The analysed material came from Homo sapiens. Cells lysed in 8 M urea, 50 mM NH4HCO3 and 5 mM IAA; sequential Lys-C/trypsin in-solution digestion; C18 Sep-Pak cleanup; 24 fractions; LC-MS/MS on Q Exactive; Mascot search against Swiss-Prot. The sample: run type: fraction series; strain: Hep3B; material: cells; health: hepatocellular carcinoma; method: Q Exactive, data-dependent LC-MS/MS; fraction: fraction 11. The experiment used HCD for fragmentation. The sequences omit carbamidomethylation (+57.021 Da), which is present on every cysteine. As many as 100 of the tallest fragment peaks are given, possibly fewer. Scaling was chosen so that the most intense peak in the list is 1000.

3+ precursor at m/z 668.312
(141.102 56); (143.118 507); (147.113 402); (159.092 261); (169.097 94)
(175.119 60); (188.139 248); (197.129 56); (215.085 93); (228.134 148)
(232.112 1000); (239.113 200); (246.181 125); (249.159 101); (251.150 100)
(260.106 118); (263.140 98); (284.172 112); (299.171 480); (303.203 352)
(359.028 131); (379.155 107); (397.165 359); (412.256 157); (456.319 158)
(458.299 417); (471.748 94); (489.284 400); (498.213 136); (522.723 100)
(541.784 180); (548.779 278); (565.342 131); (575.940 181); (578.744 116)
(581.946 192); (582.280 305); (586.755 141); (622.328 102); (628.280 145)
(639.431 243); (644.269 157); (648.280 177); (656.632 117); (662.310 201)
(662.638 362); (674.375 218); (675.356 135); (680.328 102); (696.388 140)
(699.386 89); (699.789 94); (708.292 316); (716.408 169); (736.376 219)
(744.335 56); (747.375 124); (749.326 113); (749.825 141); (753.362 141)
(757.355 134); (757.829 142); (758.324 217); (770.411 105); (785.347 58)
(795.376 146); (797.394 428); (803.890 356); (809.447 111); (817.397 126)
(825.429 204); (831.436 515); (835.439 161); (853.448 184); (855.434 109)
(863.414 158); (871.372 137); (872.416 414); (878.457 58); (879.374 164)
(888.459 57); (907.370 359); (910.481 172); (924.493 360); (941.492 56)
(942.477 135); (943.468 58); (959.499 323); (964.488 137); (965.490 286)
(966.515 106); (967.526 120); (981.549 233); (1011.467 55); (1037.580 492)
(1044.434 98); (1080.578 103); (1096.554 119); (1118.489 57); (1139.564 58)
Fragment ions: 147.113 is y(1)+ | 159.092 is imm(W) | 228.134 is int(QV) | 232.112 is a(2)+ | 239.113 is int(HT) | 246.181 is y(2)+ | 260.106 is b(2)+ | 303.203 is y(3)+ | 379.155 is b(3)-H2O+ | 397.165 is b(3)+ | 489.284 is y(4)+ | 498.213 is b(4)+ | 522.723 is b(8)++ | 548.779 is y(9)++ | 581.946 is y(14)+++ | 582.280 is y(14)+++ M+1 | 586.755 is b(9)++ | 644.269 is b(10)++ | 662.310 is prec-H2O+++ | 662.638 is prec-NH3+++ | 699.386 is y(6)-NH3+ | 699.789 is b(11)-NH3++ | 708.292 is b(11)++ | 716.408 is y(6)+ | 753.362 is y(12)++ | 757.829 is b(12)++ | 758.324 is b(12)++ M+1 | 795.376 is y(13)-NH3++ | 803.890 is y(13)++ | 831.436 is y(7)+ | 863.414 is y(14)-H2O++ | 872.416 is y(14)++ | 879.374 is b(14)++ | 907.370 is b(7)+ | 941.492 is y(8)-H2O+ | 942.477 is y(8)-NH3+ | 959.499 is y(8)+ | 1044.434 is b(8)+ | 1096.554 is y(9)+
Peptide matches:
* CVHTFFDHQDQVWGVK (high, 99%)
Mods: only the fixed ones
Calculated mass: 2001.9156 Da
Share of listed intensity explained: 49%
Bond coverage: 12 of 15
Source protein: Superkiller complex protein 8 (SKIC8, Q9GZS3)
Measured neutral mass: 2001.914 Da
Order taken from the database: C1-V2, F5-D7